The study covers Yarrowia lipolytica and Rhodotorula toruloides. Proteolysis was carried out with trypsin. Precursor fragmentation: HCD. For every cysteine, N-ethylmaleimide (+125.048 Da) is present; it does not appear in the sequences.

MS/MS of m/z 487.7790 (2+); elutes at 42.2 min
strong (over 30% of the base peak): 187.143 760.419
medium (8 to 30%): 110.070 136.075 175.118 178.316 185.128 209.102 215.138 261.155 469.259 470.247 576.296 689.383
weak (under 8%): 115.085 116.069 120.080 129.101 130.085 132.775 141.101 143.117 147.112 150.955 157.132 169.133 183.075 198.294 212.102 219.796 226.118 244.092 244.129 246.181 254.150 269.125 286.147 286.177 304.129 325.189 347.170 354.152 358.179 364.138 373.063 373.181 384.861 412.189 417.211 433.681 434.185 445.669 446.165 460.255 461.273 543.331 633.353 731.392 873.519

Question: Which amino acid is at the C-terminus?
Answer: Lysine, i.e. K.

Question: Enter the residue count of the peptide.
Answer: 9 residues long.

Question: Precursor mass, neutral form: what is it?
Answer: With 1.00728 as the proton mass, (m/z − 1.00728) × 2 = 973.543 Da.

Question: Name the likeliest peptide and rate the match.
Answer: TLALDTVNK (very high)

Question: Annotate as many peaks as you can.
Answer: a2+ = 187.14, y7+ = 760.42, b2+ = 215.14, y6+ = 689.38, y5+ = 576.30, y2+ = 261.16, internal LA = 185.13, y1-H2O+ = 129.10, b3+ = 286.18, y4+ = 461.27, internal LA-CO = 157.13, y2-NH3+ = 244.13, y8+ = 873.52, y1+ = 147.11, y1-NH3+ = 130.09

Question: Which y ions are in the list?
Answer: y1, y2, y4, y5, y6, y7 and y8.